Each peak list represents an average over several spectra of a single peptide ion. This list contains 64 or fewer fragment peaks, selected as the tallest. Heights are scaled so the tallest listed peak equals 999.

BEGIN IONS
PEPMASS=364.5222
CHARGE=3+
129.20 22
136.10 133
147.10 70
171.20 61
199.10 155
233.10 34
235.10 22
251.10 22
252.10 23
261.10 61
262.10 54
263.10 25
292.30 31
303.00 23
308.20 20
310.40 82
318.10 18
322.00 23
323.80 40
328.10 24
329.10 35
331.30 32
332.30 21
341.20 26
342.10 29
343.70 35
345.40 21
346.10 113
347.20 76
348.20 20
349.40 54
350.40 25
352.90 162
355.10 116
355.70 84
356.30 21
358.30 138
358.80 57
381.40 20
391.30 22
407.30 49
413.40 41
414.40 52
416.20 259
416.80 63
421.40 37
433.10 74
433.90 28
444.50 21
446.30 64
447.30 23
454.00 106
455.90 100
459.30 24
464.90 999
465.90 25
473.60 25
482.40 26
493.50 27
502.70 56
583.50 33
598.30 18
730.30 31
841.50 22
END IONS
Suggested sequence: YPTFHDALK, 99%
Modified residues: none
Formula: C52H74N12O14
Calculated monoisotopic mass: 1090.5447 Da
Intensity explained: 45%
Bond coverage: 7 of 8
Protein: Pescadillo homolog (ppp1, O60164)
Residues: 123-131
Organism: Schizosaccharomyces pombe
Order not fixed by the main ion series: A7-L8
Peaks accounted for: 136.10 immonium Y, 147.10 y1, 233.10 a2, 261.10 b2, 292.30 y5^2, 310.40 y8^3, 331.30 y3, 416.20 y7^2, 446.30 y4, 447.30 y4 iso1, 455.90 y8-H2O^2, 464.90 y8^2, 730.30 y6

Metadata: The analysed material came from Schizosaccharomyces pombe. Precursor fragmentation: CID. Fragment tolerance: 0.5 m/z.